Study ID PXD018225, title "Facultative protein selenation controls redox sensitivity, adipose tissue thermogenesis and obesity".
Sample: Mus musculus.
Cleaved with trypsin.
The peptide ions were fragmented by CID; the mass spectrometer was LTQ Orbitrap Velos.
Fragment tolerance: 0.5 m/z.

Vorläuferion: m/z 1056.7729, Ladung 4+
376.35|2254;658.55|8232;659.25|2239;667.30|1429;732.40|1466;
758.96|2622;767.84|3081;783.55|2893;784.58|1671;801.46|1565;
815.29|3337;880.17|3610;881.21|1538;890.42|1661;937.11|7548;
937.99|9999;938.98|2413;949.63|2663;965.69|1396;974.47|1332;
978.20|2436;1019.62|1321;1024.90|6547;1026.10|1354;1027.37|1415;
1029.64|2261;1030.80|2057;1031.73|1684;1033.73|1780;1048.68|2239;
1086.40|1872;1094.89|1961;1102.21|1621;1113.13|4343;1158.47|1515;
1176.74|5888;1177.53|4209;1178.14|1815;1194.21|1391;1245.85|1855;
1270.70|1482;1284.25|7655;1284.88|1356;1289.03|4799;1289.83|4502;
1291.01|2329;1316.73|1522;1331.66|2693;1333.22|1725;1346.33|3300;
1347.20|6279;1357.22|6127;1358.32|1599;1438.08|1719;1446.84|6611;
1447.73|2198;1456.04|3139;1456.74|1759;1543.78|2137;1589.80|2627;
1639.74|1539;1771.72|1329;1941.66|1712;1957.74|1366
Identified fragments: 376.35: y1 +K(tmt) | 949.63: y4 +TK(tmt)D | 1048.68: y5 +V | 767.84: y9++ | 1176.74: y17++ | 1589.80: y25++ | 890.42: b6 | 658.55: b10++ | 815.29: b13++ +EAI | 937.11: b15++ +ED | 965.69: b16++ +G | 1094.89: b18++ +EE | 1346.33: b23++ | 1316.73: y7-NH3 | 1029.64: b7-NH3 or b17++ | 1289.03: b22++ or y31+++
Suggested sequence: (tmt)-MGPFVERGPDEAIEDGEEGSEDDAEWVVTK(tmt)DK(tmt) [90%]
Source protein: EH domain-containing protein 2 (Ehd2, Q8BH64) | Taxon: Mus musculus | Order taken from the database: M1-E6, G8-D10, E11-I13, E14-D15, G19-D23, A24-V27, T29-D31